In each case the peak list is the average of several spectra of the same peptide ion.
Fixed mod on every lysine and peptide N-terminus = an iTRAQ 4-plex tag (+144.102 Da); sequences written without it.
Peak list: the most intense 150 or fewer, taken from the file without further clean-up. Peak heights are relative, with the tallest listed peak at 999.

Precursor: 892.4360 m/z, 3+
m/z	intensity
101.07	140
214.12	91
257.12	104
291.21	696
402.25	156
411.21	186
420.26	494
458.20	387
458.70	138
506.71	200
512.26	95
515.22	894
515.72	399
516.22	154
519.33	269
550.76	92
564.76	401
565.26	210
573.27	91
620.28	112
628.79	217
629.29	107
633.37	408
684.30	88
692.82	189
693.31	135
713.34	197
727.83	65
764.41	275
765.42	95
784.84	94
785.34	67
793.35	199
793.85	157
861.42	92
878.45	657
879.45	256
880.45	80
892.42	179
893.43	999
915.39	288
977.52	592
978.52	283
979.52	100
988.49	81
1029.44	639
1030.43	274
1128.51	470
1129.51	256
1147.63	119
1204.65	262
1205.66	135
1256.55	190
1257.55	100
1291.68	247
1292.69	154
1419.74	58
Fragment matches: 101.07: imm Q; 214.12: int NV; 257.12: int QQ; 291.21: y1+; 402.25: y2-H2O+; 411.21: b2+; 420.26: y2+; 458.20: b7++; 458.70: b7++ 13C; 506.71: b8-NH3++; 512.26: b3+; 515.22: b8++; 515.72: b8++ 13C; 516.22: b8++ 13C2; 519.33: y3+; 564.76: b9++; 565.26: b9++ 13C; 620.28: b10-NH3++; 628.79: b10++; 629.29: b10++ 13C; 633.37: y4+; 684.30: b11-NH3++; 692.82: b11++; 693.31: b11++ 13C; 713.34: b5+; 764.41: y5+; 765.42: y5+ 13C; 784.84: b14-NH3++; 785.34: b14-NH3++ 13C; 793.35: b14++; 793.85: b14++ 13C; 861.42: y6-NH3+; 878.45: y6+; 879.45: y6+ 13C; 880.45: y6+ 13C2; 915.39: b7+; 977.52: y7+; 978.52: y7+ 13C; 979.52: y7+ 13C2; 1029.44: b8+; 1030.43: b8+ 13C; 1128.51: b9+; 1129.51: b9+ 13C; 1147.63: y9+; 1204.65: y10+; 1205.66: y10+ 13C; 1291.68: y11+; 1292.69: y11+ 13C; 1419.74: y12+
Peptide candidates:
#1 EHTSNSDNVQQSGGIVNMNVEK, firm, 99%
Calculated mass: 2674.2860 Da | Explained intensity: 87%

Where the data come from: The sample derives from Plasmodium falciparum. Fragmentation method: HCD.